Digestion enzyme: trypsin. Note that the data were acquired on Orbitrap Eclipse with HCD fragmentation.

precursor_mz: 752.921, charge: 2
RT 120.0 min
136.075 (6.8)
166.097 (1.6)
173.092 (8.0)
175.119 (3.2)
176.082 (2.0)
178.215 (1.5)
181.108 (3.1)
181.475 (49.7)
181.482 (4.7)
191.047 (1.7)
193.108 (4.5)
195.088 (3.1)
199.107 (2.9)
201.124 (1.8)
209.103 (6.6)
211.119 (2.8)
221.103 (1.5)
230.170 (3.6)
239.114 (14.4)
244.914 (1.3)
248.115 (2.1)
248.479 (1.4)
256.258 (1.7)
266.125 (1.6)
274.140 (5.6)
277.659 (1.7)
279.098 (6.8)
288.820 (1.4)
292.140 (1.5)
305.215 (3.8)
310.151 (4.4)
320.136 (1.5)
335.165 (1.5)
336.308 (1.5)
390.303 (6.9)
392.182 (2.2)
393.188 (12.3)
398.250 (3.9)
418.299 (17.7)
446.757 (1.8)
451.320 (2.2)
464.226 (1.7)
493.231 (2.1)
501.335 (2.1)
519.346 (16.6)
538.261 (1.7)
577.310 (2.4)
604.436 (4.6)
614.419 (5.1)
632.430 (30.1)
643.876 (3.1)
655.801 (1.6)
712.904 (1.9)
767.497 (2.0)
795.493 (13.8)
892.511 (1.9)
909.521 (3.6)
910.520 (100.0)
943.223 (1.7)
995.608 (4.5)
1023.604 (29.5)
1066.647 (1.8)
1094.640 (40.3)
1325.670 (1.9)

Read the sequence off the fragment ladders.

Neutral precursor mass: 1503.827 Da, from m/z 752.921 at charge 2+.

b series, reading in from the N-terminus, initial value a proton (1.007):
b1 418.299: +417.292 = L/I with the terminal +304.21
b2 519.346: +101.047 = T
b3 632.430: +113.084 = L/I
b4 795.493: +163.063 = Y
b5 910.520: +115.027 = D
b6 1023.604: +113.084 = L/I
b7 1094.640: +71.036 = A
What remains between the final b ion and the whole peptide (MH+, less water)? 392.18 = unidentified residues

Together the steps give (tmtpro)-LTLYDLA(392.18 Da), with each open stretch written as its mass. Mass does not tell L from I, so L stands for either.

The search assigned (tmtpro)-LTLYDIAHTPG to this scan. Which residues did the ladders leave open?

- HTPG: calculated 392.181, observed 392.18
Total: 1503.826 Da calculated, 1503.827 Da from the precursor.

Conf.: near certain, 99%
Annotated peaks: 136.075: imm. Y | 173.092: y2 | 181.108: internal AH-CO | 199.107: internal TP | 209.103: internal AH | 211.119: internal HT-CO | 221.103: internal HT-H2O | 239.114: internal HT | 274.140: y3 | 279.098: internal YD | 292.140: internal AHT-H2O | 305.215: intact tag | 310.151: internal AHT | 390.303: a1 | 392.182: internal LYD | 393.188: y4-H2O | 418.299: b1 | 464.226: y5-H2O | 493.231: internal TLYD | 501.335: b2-H2O | 519.346: b2 | 577.310: y6-H2O | 604.436: a3 | 614.419: b3-H2O | 632.430: b3 | 767.497: a4 | 795.493: b4 | 892.511: b5-H2O | 910.520: b5 | 995.608: a6 | 1023.604: b6 | 1066.647: a7 | 1094.640: b7